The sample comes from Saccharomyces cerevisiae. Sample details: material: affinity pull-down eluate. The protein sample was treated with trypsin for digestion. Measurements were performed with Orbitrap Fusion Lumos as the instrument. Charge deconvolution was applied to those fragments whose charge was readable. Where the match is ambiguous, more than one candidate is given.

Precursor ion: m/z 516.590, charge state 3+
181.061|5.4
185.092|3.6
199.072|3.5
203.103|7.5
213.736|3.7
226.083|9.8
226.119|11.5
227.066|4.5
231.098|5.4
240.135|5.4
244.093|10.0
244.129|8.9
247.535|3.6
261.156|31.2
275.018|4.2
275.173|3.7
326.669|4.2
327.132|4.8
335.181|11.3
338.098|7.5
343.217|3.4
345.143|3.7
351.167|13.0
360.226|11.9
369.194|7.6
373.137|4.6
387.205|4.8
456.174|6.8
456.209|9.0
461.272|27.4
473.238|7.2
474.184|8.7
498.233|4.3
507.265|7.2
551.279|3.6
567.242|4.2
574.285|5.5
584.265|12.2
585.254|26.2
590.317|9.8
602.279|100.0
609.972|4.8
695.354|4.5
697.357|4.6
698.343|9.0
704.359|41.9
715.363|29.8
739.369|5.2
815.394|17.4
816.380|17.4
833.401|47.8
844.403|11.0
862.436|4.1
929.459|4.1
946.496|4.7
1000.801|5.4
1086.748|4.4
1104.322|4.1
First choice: KTENEIENETVNK
P(correct): 0.99
Competing matches: n/a
Chemical formula: C63H106N18O27
Share of listed intensity explained: 75%
Measured neutral mass: 1546.748 Da
Fragment matches:
203.103 → int. TE-28
226.083 → int. EN-18
231.098 → int. TE
244.093 → int. EN
244.129 → y2-17
261.156 → y2
327.132 → int. TEN-18
345.143 → int. TEN
360.226 → y3
373.137 → int. ENE
456.209 → b4-17
461.272 → y4
473.238 → b4
474.184 → int. TENE
574.285 → a5
584.265 → b5-18
585.254 → b5-17
590.317 → y5
602.279 → b5
697.357 → b6-18
698.343 → b6-17
704.359 → y6
715.363 → b6
815.394 → y7-18
816.380 → y7-17
833.401 → y7
844.403 → b7
929.459 → y8-17